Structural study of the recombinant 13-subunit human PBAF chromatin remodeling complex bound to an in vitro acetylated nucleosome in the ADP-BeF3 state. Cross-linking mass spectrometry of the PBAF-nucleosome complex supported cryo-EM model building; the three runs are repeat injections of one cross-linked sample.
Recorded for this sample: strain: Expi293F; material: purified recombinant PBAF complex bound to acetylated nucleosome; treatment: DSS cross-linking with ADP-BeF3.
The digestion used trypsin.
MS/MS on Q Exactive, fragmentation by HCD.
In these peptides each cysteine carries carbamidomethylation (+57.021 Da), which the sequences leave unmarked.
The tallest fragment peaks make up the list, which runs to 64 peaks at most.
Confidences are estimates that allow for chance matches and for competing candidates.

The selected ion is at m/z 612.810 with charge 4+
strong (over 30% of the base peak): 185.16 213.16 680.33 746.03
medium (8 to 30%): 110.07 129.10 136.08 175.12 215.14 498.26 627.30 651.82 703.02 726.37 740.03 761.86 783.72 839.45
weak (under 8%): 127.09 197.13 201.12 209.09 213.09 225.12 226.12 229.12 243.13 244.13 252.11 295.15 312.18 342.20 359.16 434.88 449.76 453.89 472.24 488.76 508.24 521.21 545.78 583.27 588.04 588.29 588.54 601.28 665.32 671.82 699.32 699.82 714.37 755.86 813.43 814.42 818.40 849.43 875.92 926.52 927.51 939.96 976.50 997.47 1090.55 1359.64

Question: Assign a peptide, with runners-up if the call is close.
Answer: {"VIELDKDLYGPDNHLVEWHR": "very high, 99%"}

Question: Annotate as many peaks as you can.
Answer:
m/z 175.12: y1
m/z 312.18: y2
m/z 498.26: y3
m/z 627.30: y4
m/z 726.37: y5
m/z 839.45: y6
m/z 488.76: y7^2
m/z 1090.55: y8
m/z 545.78: y8^2
m/z 651.82: y10^2
m/z 434.88: y10^3
m/z 1359.64: y11
m/z 680.33: y11^2
m/z 453.89: y11^3
m/z 761.86: y12^2
m/z 508.24: y12^3
m/z 818.40: y13^2
m/z 875.92: y14^2
m/z 939.96: y15^2
m/z 997.47: y16^2
m/z 665.32: y16^3
m/z 703.02: y17^3
m/z 746.03: y18^3
m/z 783.72: y19^3
m/z 588.04: y19^4
m/z 213.16: b2
m/z 342.20: b3
m/z 813.43: b7
m/z 926.52: b8
m/z 295.15: y2-NH3
m/z 671.82: y11-NH3^2
m/z 185.16: a2
m/z 201.12: int LD-CO
m/z 213.09: int PD
m/z 215.14: int IE-CO
m/z 225.12: int IE-H2O
m/z 229.12: int LD
m/z 243.13: int IE
m/z 244.13: int DK
m/z 252.11: int NH
m/z 359.16: int DKD
m/z 472.24: int LDKD
m/z 110.07: imm. H
m/z 136.08: imm. Y
m/z 588.29: y19^4 isotope
m/z 588.54: y19^4 2nd isotope